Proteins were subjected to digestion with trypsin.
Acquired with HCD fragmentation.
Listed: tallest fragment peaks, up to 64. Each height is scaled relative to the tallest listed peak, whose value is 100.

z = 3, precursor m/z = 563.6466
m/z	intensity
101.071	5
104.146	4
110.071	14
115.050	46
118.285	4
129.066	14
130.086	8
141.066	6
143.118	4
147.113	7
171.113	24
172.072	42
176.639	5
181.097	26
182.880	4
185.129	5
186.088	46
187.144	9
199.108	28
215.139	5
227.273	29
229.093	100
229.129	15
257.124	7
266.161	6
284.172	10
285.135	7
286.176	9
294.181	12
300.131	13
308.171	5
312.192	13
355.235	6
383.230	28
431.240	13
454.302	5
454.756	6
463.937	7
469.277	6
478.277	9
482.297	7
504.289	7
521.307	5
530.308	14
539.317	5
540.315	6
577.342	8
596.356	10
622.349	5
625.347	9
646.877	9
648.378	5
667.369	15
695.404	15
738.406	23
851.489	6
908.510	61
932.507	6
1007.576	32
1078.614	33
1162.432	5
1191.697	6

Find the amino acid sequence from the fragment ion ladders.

Precursor m/z 563.6466, charge 3+, neutral mass 1687.918 Da.

y series | from C-terminus | start H2O + H+ (19.018):
y1 147.113: +128.095 = K
y2 284.172: +137.059 = H
y3 431.240: +147.068 = F
y4 530.308: +99.068 = V
y5 667.369: +137.061 = H
y6 738.406: +71.037 = A
y7 851.489: +113.083 = L/I
y8 908.510: +57.021 = G
y9 1007.576: +99.066 = V
y10 1078.614: +71.038 = A
y11 1191.697: +113.083 = L/I
What remains between the final y ion and the whole peptide (MH+)? 497.23 = residues left unassigned

The b ions, taken from the N-terminus, build up from a proton (1.007):
b 115.050: +114.043 = tentatively N, or G + G
b 172.072: +57.022 = G
b 229.093: +57.021 = G
b 300.131: +71.038 = A

Given the precursor mass, the b ion at 300.131 and the y ion at 1191.697 break bonds that are 198.10 apart: possibly P + T

Combined: {114.043}GGA{198.10}LAVGLAHVFHK. These steps give only the mass of each gap. L = Leu or Ile.

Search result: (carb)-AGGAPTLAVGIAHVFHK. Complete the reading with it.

- (carb)-A: calculated 114.043, observed 114.043
- PT: calculated 198.100, observed 198.10
Whole peptide: calculated 1687.916 Da, measured 1687.918.

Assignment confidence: 85%
Ions assigned: 147.113 is y1, 284.172 is y2, 431.240 is y3, 530.308 is y4, 667.369 is y5, 738.406 is y6, 851.489 is y7, 908.510 is y8, 454.756 is y8++, 1007.576 is y9, 504.289 is y9++, 1078.614 is y10, 1191.697 is y11, 596.356 is y11++, 646.877 is y12++, 695.404 is y13++, 115.050 is b1, 172.072 is b2, 229.093 is b3, 300.131 is b4, 130.086 is y1-NH3, 266.161 is y2-H2O, 101.071 is GA-CO internal, 129.066 is GA internal, 143.118 is AV-CO internal, 171.113 is AV internal, 181.097 is PT-H2O internal, 185.129 is LA internal, 186.088 is GGA internal, 187.144 is TL-CO internal, 199.108 is PT internal, 215.139 is TL internal, 285.135 is FH internal, 286.176 is TLA internal, 294.181 is PTL-H2O internal, 308.171 is AHV internal, 312.192 is PTL internal, 383.230 is APTL internal, 482.297 is PTLAV internal, 539.317 is PTLAVG internal, 110.071 is imm. H